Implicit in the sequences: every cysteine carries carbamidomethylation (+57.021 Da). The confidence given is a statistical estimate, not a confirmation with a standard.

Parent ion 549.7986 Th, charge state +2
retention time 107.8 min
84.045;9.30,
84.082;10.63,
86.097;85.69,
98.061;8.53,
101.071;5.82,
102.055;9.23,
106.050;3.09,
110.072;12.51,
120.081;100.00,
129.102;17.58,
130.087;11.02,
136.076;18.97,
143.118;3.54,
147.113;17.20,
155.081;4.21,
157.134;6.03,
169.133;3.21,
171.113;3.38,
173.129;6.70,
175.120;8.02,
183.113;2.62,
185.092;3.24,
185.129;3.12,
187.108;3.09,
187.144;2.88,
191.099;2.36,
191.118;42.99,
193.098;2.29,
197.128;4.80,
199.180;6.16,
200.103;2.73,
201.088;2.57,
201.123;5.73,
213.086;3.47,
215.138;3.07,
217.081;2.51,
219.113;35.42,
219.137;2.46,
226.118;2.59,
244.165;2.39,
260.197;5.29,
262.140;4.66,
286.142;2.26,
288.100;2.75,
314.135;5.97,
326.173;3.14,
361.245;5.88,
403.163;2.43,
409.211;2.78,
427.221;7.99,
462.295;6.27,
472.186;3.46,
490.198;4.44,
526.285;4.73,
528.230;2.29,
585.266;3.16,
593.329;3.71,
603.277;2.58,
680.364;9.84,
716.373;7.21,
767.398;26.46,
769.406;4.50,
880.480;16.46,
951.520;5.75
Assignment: FAISSMTTLK
Reliability: almost certain
Mods: none; Chemical formula: C49H83N11O15S; Error: +3.2 ppm; Matched intensity: 70%; Bond coverage: 9 of 9; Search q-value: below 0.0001; Measured neutral mass: 1097.583 Da
Peak labels:
ion	m/z
immonium K-NH3	84.082
immonium L/I	86.097
immonium F	120.081
y1-H2O	129.102
y1-NH3	130.087
y1	147.113
int(AI-CO)	157.134
int(IS-CO)	173.129
int(IS-H2O)	183.113
int(AI)	185.129
int(TL-CO)	187.144
a2	191.118
int(TL-H2O)	197.128
int(IS)	201.123
int(TL)	215.138
b2	219.113
y2	260.197
y3	361.245
y4	462.295
y5	593.329
y6	680.364
y7	767.398
y8	880.480
y9	951.520

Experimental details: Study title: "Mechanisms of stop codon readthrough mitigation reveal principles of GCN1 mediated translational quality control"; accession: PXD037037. Species listed for the study: Caenorhabditis elegans and Homo sapiens. Cleavage enzyme: trypsin. The mass spectrometer used was Q Exactive HF, with HCD as the fragmentation method.